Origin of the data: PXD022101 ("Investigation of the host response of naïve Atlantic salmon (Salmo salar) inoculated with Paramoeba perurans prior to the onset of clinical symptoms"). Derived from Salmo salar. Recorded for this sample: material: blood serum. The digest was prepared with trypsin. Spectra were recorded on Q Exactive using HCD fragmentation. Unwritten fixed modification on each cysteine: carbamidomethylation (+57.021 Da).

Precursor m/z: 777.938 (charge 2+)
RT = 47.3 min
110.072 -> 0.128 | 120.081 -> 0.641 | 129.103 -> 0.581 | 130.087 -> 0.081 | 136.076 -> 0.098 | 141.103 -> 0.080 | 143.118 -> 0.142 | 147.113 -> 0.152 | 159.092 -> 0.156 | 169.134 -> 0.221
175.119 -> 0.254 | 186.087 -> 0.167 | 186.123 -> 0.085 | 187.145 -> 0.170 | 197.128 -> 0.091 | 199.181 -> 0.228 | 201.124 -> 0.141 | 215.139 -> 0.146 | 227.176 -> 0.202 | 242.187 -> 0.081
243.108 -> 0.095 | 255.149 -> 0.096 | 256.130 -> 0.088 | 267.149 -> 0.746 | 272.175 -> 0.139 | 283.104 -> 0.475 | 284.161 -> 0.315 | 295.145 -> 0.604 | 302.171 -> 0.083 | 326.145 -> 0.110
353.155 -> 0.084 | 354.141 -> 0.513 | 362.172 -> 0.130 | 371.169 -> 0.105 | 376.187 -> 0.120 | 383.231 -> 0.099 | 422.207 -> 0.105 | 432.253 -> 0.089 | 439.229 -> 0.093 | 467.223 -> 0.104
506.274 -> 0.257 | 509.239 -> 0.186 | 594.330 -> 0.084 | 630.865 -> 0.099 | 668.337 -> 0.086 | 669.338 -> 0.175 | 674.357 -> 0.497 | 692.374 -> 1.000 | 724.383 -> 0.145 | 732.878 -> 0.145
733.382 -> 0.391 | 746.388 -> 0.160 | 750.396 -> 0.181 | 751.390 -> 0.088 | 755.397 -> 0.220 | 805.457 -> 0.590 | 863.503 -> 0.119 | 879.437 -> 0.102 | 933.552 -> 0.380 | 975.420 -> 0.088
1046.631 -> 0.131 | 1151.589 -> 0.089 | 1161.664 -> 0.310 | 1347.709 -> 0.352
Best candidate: FFVDLKLPYSVAR
Estimated probability: 99%
Formula: C76H115N17O18; Explained intensity: 43%; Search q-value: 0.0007; Organism: Salmo salar; Stretches of unproven order: P8-Y9, S10-A12
Fragment ions:
110.072 -> 0.128 = none | 120.081 -> 0.641 = imm. F | 129.103 -> 0.581 = none | 130.087 -> 0.081 = none | 136.076 -> 0.098 = imm. Y | 141.103 -> 0.080 = none | 143.118 -> 0.142 = none | 147.113 -> 0.152 = none | 159.092 -> 0.156 = none | 169.134 -> 0.221 = none
175.119 -> 0.254 = y1 | 186.087 -> 0.167 = none | 186.123 -> 0.085 = none | 187.145 -> 0.170 = none | 197.128 -> 0.091 = none | 199.181 -> 0.228 = none | 201.124 -> 0.141 = none | 215.139 -> 0.146 = none | 227.176 -> 0.202 = none | 242.187 -> 0.081 = int. LK
243.108 -> 0.095 = none | 255.149 -> 0.096 = none | 256.130 -> 0.088 = none | 267.149 -> 0.746 = a2 | 272.175 -> 0.139 = none | 283.104 -> 0.475 = none | 284.161 -> 0.315 = none | 295.145 -> 0.604 = b2 | 302.171 -> 0.083 = none | 326.145 -> 0.110 = none
353.155 -> 0.084 = none | 354.141 -> 0.513 = none | 362.172 -> 0.130 = int. FVD | 371.169 -> 0.105 = none | 376.187 -> 0.120 = none | 383.231 -> 0.099 = none | 422.207 -> 0.105 = none | 432.253 -> 0.089 = y4 | 439.229 -> 0.093 = none | 467.223 -> 0.104 = none
506.274 -> 0.257 = none | 509.239 -> 0.186 = b4 | 594.330 -> 0.084 = none | 630.865 -> 0.099 = y11^2+ | 668.337 -> 0.086 = none | 669.338 -> 0.175 = none | 674.357 -> 0.497 = y6-H2O | 692.374 -> 1.000 = y6 | 724.383 -> 0.145 = none | 732.878 -> 0.145 = none
733.382 -> 0.391 = none | 746.388 -> 0.160 = none | 750.396 -> 0.181 = none | 751.390 -> 0.088 = none | 755.397 -> 0.220 = none | 805.457 -> 0.590 = y7 | 863.503 -> 0.119 = b7 | 879.437 -> 0.102 = none | 933.552 -> 0.380 = y8 | 975.420 -> 0.088 = none
1046.631 -> 0.131 = y9 | 1151.589 -> 0.089 = none | 1161.664 -> 0.310 = y10 | 1347.709 -> 0.352 = none